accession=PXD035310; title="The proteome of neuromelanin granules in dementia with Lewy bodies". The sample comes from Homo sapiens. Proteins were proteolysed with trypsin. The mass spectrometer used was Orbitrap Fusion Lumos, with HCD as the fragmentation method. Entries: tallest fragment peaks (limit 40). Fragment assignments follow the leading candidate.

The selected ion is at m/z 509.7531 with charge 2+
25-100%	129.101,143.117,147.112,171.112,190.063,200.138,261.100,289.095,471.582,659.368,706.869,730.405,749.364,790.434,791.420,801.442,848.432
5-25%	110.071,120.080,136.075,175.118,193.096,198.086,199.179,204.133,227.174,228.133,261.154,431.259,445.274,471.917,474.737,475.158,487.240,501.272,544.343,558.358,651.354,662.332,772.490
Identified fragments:
y1+ +K	147.112
y2+ +N	261.154
y4+ +GL	431.259
y5+ +L	544.343
y6+ +D	659.368
y7+ +A	730.405
y8+ +A	801.442
b2+ +(cam)-C(cam)A	289.095
b4+ +AD	475.158
y1-H2O+	129.101
a1+	190.063
a2+	261.100
First choice: (cam)-C(cam)AADLGLNK 90%
Modifications: carbamidomethylation on the N-terminus and carbamidomethylation on C1 | Calculated monoisotopic mass: 1017.4913 Da | Error: +0.3 ppm | Bonds covered: 7 of 8 | Protein: Adenosine 5'-monophosphoramidase HINT1 (HINT1, P49773) | Position in protein: 84-92 | Measured neutral mass: 1017.492 Da